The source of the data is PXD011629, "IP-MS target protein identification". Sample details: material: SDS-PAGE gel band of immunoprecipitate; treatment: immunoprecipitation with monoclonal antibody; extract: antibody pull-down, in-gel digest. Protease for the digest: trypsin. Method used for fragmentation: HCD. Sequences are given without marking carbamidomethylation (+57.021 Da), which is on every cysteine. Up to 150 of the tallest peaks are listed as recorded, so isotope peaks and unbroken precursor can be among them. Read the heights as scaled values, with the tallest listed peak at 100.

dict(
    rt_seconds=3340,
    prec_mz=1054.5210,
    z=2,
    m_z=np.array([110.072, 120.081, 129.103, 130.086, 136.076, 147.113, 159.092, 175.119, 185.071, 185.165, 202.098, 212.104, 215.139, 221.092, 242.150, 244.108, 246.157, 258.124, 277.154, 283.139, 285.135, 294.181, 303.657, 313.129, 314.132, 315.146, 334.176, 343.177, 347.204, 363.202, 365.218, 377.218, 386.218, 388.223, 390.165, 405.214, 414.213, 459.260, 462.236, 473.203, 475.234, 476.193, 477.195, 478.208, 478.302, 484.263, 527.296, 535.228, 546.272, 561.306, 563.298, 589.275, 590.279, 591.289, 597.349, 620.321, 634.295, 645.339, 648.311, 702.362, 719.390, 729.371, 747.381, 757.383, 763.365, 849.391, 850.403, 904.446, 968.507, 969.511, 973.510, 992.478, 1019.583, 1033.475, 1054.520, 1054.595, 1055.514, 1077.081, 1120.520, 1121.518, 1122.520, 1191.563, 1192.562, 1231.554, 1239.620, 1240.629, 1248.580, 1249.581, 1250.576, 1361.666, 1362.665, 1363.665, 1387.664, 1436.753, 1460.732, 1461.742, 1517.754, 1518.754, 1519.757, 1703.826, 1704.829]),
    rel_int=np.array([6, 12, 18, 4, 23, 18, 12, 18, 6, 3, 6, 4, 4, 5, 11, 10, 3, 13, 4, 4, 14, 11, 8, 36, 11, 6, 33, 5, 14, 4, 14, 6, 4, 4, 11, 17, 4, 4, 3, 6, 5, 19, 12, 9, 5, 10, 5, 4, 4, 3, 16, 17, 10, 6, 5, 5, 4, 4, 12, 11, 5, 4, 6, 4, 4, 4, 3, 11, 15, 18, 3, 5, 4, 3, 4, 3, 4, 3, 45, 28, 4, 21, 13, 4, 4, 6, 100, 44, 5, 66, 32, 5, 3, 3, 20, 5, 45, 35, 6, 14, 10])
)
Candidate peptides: {"YGIAWGVLGASEFCLHTAR": "99%"}
Mods: only the fixed ones
Molecular formula: C96H142N26O26S
Precursor mass error: -1.7 ppm
Cleavages seen: 16 of 18
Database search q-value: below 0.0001
Protein: Glutaryl-CoA dehydrogenase, mitochondrial (GCDH, Q92947)
Neutral mass: 2107.027 Da
Stretches of unproven order: Y1-G2, S11-E12
Fragment assignments:
- 175.119: y1
- 246.157: y2
- 347.204: y3
- 484.263: y4
- 597.349: y5
- 757.383: y6
- 904.446: y7
- 1120.520: y9
- 1191.563: y10
- 1248.580: y11
- 1361.666: y12
- 1460.732: y13
- 1517.754: y14
- 1703.826: y15
- 221.092: b2
- 334.176: b3
- 405.214: b4
- 648.311: b6
- 747.381: b7
- 1231.554: y11-NH3
- 729.371: b7-H2O
- 377.218: a4
- 620.321: a6
- 719.390: a7
- 1054.520: prec 2+
- 242.150: GIA internal
- 244.108: WG internal
- 258.124: AW internal
- 315.146: AWG internal
- 343.177: WGV internal
- 414.213: AWGV internal
- 110.072: Imm-H
- 120.081: Imm-F
- 136.076: Imm-Y
- 159.092: Imm-W
- 1121.518: y9 isotope
- 1122.520: y9 2nd isotope
- 1192.562: y10 isotope
- 1249.581: y11 isotope
- 1250.576: y11 2nd isotope
- 1362.665: y12 isotope
- 1363.665: y12 2nd isotope
- 1461.742: y13 isotope
- 1518.754: y14 isotope
- 1519.757: y14 2nd isotope
- 1704.829: y15 isotope